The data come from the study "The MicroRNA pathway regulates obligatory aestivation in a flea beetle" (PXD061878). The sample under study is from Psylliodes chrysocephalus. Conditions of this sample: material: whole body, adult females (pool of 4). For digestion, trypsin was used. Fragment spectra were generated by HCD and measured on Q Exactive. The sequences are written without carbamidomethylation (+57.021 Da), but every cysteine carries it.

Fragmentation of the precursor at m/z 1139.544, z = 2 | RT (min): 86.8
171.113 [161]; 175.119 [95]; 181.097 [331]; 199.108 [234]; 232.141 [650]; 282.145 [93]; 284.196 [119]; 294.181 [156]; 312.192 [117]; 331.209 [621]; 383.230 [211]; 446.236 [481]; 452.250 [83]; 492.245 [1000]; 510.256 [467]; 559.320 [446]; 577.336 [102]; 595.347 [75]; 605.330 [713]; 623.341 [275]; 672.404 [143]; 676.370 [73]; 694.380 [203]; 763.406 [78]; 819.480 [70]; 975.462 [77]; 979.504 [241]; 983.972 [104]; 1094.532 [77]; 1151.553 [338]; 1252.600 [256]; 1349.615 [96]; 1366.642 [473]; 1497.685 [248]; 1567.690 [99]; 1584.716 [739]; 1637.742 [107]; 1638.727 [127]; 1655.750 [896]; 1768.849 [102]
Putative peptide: [Gln->pyro-Glu]-QVTPTIASMNTGDCFILDVGR (0.99)
PTMs: cyclisation to pyroglutamate on the N-terminus; Calculated monoisotopic mass: 2277.0770 Da; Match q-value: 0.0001; Protein match: Gelsolin-like domain-containing protein (PSYICH_LOCUS4368, A0A9P0G7W8); Neutral mass: 2277.073 Da
Assignments: b5-18 492.245; y15 1655.750; y14 1584.716; b6-18 605.330; y2 232.141; y3 331.209; y4 446.236; y12 1366.642; b5 510.256; y5 559.320; y10 1151.553; TP-18 internal 181.097; b6 623.341; y11 1252.600; y13 1497.685; y8 979.504; TP internal 199.108; PTIA internal 383.230; b7 694.380; TP-28 internal 171.113; PTI-18 internal 294.181; y6 672.404; y15-17 1638.727; PTI internal 312.192; y15-18 1637.742; y18^2 983.972; y16 1768.849; y14-17 1567.690; y12-17 1349.615; y1 175.119; b8-18 763.406; y18-17^2 975.462; y9 1094.532; a6 595.347; b7-18 676.370; y7 819.480